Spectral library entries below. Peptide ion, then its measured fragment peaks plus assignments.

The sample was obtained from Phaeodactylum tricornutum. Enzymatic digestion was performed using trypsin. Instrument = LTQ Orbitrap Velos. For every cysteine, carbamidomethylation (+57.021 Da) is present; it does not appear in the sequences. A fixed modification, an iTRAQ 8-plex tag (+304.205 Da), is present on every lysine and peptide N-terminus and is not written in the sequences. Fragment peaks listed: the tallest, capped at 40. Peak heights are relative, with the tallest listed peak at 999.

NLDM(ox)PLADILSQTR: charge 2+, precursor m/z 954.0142
136.08 117
141.09 90
145.10 122
147.11 104
159.10 97
175.12 417 y1
201.18 336
203.18 153
205.19 107
219.19 193
259.14 95 y2-NH3
305.21 141
325.15 257
391.26 89 a1
397.21 265 int(PLAD)
404.23 93 y3
419.25 985 b1
491.26 129 y4
504.34 155 a2
532.34 218 b2
604.34 155 y5
647.36 823 b3
717.42 999 y6
730.40 173 b4-CH4SO
832.45 158 y7
903.49 132 y8
913.50 123
922.02 184 precursor-CH4SO++
922.52 274 precursor-CH4SO++ isotope
1016.57 91 y9
1070.58 120
1111.61 379
1113.62 624 y10
1126.60 199 b8-CH4SO
1196.66 848 y11-CH4SO
1311.69 257 y12-CH4SO
1424.77 210 y13-CH4SO
1521.82 119
1522.80 96
1538.82 488
Reliability: confident

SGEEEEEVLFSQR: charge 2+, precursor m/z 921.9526
102.06 129 imm. E
149.12 94
161.11 101
175.12 582 y1
201.18 362
203.18 174
205.19 200
216.10 100 int(SQ)
219.19 159
223.20 111
259.09 163 int(EE)
269.12 93
286.15 146 y2-NH3
303.18 136 y2
305.21 88
373.18 133 y3-NH3
374.23 158
388.13 100 int(EEE)
390.21 168 y3
392.24 220 b1
520.25 94 y4-NH3
537.28 200 y4
550.31 90 a3
578.30 156 b3
650.36 213 y5
707.35 122 b4
749.43 272 y6
790.27 107
836.39 124 b5
878.47 240 y7
965.43 180 b6
1007.52 199 y8
1094.48 377 b7
1136.55 187 y9
1193.54 182 b8
1265.60 198 y10
1451.66 269 y12
1520.70 100
1521.67 120
1538.69 999
Reliability: confident

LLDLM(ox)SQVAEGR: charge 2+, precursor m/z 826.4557
112.09 99 imm. R-NH3
141.10 131
143.10 145
145.11 162
147.11 126
158.09 115 y1-NH3
161.11 111
163.11 92
175.12 345 y1
201.18 392
203.18 157
205.19 106
216.10 88
219.19 250
221.19 74
232.14 428 y2
257.09 157
259.09 181
304.23 162
305.21 312 intact tag
390.30 160 a1
418.29 999 b1
432.22 132 y4
503.38 84 a2
531.38 227 b2
646.41 406 b3
659.35 136 y6
746.38 204 y7
754.35 116
759.49 94 b4
794.45 181 precursor-CH4SO++
829.42 211 y8-CH4SO
942.50 573 y9-CH4SO
1057.52 294 y10-CH4SO
1170.61 564 y11-CH4SO
1180.59 83
1283.69 744
1369.71 107
1443.80 98
1445.79 97
Reliability: confident

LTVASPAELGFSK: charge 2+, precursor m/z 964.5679
139.09 217
141.10 150 int(PA-CO)
143.10 198
145.11 215
147.11 154
149.12 224
157.10 101
161.11 99
169.10 91 int(PA)
201.18 494
203.18 201
205.19 357
219.19 364
221.19 164
223.20 199
298.14 273 int(PAE)
304.23 148
305.21 342 intact tag
320.16 93
385.17 80 int(SPAE)
390.30 153 a1
418.29 999 b1
451.32 311 y1
475.31 185
501.33 326 b2-H2O
519.34 520 b2
538.35 268 y2
590.42 107 a3
600.40 174 b3-H2O
618.41 378 b3
685.42 98 y3
689.45 402 b4
742.44 255 y4
748.49 84 a5
758.47 181 b5-H2O
776.48 346 b5
855.52 142 y5
944.57 84 b7
1073.61 129 b8
1152.65 225 y8
Reliability: confident

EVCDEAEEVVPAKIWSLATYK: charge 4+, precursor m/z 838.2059
102.06 116 imm. E
201.09 55 int(EA)
201.18 46
219.19 100
221.19 63
259.09 137 int(EE)
305.21 56 intact tag
330.13 65 int(EAE)
434.25 85 b1
451.32 156 y1
469.22 87
504.73 153
533.32 95 b2
569.25 209
601.40 42 int(PAK)
614.38 126 y2
629.38 97 y11+++
633.78 257
683.31 70
714.48 50
715.42 162 y3
786.46 120 y4
808.38 60 b4
899.54 45 y5
934.57 81 y11-H2O++
937.42 182 b5
943.07 74
943.57 999 y11++
986.59 69 y6
993.10 188 y12++
1008.46 182 b6
1042.64 89 y13++
1107.17 43 y14++
1107.65 57
1137.50 130 b7
1171.70 68
1172.67 77
1266.54 325 b8
1365.61 154 b9
1464.68 104 b10
Reliability: confident